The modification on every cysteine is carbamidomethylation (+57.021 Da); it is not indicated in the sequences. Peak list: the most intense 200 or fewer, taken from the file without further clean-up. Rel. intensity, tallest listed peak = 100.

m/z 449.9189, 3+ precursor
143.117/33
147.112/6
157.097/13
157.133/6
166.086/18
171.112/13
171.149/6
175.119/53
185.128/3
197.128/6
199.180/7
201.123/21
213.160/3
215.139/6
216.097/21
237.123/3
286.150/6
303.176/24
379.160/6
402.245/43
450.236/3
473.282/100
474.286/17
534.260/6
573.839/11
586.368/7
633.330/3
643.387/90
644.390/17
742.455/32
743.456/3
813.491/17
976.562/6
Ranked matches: {"GVTNYAVGLAVQR": "high, 99%"}
PTMs: none
Peak assignments:
473.282: y4
643.387: y6
175.119: y1
402.245: y3
143.117: int. AV-CO
742.455: y7
303.176: y2
216.097: int. TN
201.123: int. VT
813.491: y8
644.390: y6 iso1
474.286: y4 iso1
171.112: int. AV
157.097: b2
586.368: y5
379.160: int. TNY
976.562: y9
157.133: int. LA-CO
286.150: y2-NH3
185.128: int. LA
743.456: y7 iso1

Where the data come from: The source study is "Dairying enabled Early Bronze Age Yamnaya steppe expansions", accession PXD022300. Ancient dental calculus from individuals of the western Eurasian steppe, from the Eneolithic to the Late Bronze Age, was analysed by shotgun palaeoproteomics. The aim was to detect dietary milk proteins and their animal source, and to test whether dairying began at the start of the Early Bronze Age. Each run is one individual's calculus extract. The protease used was trypsin. The peptides were measured on Q Exactive HF.